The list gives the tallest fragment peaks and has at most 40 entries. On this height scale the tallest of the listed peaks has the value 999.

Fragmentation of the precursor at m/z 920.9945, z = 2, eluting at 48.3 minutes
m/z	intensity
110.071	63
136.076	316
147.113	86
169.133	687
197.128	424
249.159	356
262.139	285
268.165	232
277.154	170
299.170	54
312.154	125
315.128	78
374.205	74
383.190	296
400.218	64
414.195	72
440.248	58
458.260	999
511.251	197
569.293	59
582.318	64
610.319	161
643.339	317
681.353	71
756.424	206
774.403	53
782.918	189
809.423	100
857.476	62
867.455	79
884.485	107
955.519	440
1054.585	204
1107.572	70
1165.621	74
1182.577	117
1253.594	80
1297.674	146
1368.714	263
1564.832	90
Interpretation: YLPVADQVAQLGQPVDK - very strong, 99%
Matched intensity: 91% | Cleavages seen: 12 of 16 | Measured neutral mass: 1839.974 Da | Order not fixed by the main ion series: Y1-L2, D6-Q7, G12-Q13, P14-V15
Labelled peaks:
immonium Y: 136.076
y1: 147.113
internal PV-CO: 169.133
internal PV: 197.128
a2: 249.159
y2: 262.139
internal PVA: 268.165
b2: 277.154
internal QVA: 299.170
internal PVD: 312.154
internal ADQ: 315.128
b3: 374.205
internal PVAD: 383.190
internal VADQ: 414.195
y4-H2O: 440.248
y4: 458.260
internal PVADQ: 511.251
y5-NH3: 569.293
internal PVADQV: 610.319
y6: 643.339
y7: 756.424
y15-NH3^2: 774.403
y15^2: 782.918
y8-NH3: 867.455
y8: 884.485
y9: 955.519
y10: 1054.585
y11-NH3: 1165.621
y12: 1297.674
y13: 1368.714
y15: 1564.832

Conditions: Enzyme: trypsin. The mass spectrometer used was Q Exactive, with HCD as the fragmentation method.